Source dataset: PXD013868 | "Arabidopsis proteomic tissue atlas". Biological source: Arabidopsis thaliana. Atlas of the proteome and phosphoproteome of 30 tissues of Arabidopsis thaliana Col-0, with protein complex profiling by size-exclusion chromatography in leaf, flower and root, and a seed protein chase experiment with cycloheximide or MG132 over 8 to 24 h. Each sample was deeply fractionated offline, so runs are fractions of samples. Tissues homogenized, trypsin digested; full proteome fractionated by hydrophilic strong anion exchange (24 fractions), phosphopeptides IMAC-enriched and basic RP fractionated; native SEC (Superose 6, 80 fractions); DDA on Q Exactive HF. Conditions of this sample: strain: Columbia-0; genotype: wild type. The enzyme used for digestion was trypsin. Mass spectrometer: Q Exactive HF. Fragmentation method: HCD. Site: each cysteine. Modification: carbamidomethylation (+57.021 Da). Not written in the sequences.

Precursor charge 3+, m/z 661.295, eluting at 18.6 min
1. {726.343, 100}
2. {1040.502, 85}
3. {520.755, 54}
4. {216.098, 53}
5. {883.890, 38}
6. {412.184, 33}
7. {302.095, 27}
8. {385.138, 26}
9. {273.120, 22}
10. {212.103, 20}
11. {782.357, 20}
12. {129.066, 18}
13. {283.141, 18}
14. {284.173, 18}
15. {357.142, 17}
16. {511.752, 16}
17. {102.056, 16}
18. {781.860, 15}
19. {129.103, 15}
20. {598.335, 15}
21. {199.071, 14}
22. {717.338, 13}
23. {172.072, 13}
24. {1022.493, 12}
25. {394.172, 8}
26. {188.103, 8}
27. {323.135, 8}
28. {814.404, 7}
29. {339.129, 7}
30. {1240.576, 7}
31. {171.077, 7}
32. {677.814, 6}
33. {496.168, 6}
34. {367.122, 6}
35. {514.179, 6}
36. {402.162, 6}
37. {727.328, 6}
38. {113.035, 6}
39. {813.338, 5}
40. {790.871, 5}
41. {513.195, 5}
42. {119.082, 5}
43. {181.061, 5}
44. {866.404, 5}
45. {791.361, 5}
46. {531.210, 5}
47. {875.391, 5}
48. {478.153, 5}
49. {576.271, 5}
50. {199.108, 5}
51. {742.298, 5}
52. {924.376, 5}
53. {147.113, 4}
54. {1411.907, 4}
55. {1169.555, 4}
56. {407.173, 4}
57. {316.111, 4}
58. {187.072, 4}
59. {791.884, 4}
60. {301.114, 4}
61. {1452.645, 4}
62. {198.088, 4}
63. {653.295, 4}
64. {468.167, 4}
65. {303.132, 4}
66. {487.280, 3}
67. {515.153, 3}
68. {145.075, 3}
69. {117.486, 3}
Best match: TNGEEPNAEPETDGKEHK
ID confidence: almost certain
Mods: none | Chemical formula: C80H124N24O35 | Theoretical neutral mass: 1980.8661 Da | Share of listed intensity explained: 79% | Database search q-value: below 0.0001
Peak identities: 726.343 y13^2+ | 1040.502 y9 | 520.755 y9^2+ | 216.098 b2 | 883.890 y16^2+ | 412.184 int EPNA | 385.138 b4-NH3 | 273.120 b3 | 212.103 int PN | 782.357 y14-NH3^2+ | 283.141 int PNA | 284.173 y2 | 511.752 y9-H2O^2+ | 102.056 E immonium | 781.860 y14-H2O^2+ | 129.103 y1-H2O | 598.335 y5 | 199.071 b2-NH3 | 717.338 y13-H2O^2+ | 172.072 int NG | 1022.493 y9-H2O | 188.103 a2 | 814.404 y7 | 1240.576 y11 | 677.814 y12^2+ | 514.179 b5-NH3 | 402.162 b4 | 813.338 b8 | 790.871 y14^2+ | 513.195 b5-H2O | 531.210 b5 | 875.391 y16-NH3^2+ | 576.271 y10-H2O^2+ | 742.298 b7 | 924.376 b9-H2O | 147.113 y1 | 1169.555 y10 | 187.072 int GE | 301.114 int NGE | 198.088 b2-H2O